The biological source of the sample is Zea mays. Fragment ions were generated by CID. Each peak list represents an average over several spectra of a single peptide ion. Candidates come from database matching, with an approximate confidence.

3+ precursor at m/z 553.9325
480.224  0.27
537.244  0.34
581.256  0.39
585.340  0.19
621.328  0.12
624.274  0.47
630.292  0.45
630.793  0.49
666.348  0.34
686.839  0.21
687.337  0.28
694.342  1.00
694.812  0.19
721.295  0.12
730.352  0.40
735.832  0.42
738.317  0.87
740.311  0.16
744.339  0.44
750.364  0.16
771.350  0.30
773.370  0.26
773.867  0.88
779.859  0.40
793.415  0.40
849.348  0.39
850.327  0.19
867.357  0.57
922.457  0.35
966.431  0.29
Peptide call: TAVDHGLVENSGMAMK - 99%
Elemental formula: C68H114N20O24S2
Theoretical neutral mass: 1658.7756 Da
Share of listed intensity explained: 68%
Order not shown by the fragments: D4-G6, M13-K16
Peak assignments: 480.224 = y4; 537.244 = y5; 581.256 = b6; 624.274 = y6; 666.348 = a7; 694.342 = b7; 694.812 = y13 2+; 721.295 = y7-NH3; 735.832 = y14-NH3 2+; 738.317 = y7; 744.339 = y14 2+; 771.350 = y15-NH3 2+; 779.859 = y15 2+; 793.415 = b8; 849.348 = y8-H2O; 850.327 = y8-NH3; 867.357 = y8; 922.457 = b9; 966.431 = y9